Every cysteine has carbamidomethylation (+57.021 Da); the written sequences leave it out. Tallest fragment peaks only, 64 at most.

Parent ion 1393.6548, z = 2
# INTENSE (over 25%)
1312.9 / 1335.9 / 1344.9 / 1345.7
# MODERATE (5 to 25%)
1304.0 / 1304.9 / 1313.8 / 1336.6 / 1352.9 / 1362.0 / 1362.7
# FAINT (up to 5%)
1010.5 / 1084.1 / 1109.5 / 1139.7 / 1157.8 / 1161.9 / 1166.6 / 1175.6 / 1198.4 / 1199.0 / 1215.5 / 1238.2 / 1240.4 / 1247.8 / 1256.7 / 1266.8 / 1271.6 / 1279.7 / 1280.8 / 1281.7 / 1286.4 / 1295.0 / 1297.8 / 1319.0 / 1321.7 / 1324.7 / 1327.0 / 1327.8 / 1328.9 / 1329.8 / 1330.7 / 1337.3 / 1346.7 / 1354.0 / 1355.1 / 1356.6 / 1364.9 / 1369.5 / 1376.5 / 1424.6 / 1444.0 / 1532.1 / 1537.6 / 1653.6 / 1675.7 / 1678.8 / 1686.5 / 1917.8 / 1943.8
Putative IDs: no reliable match
Precursor neutral mass: 2785.295 Da

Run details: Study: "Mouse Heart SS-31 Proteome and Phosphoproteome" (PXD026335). The sample is from Mus musculus. Experimental condition: material: heart; extract: phosphopeptide enrichment (Fe-IMAC); method: LTQ Orbitrap Velos, CID ion trap MS/MS. Proteins were subjected to digestion with trypsin. The data were collected using CID fragmentation. Expect fragment mass errors of up to 0.5 m/z.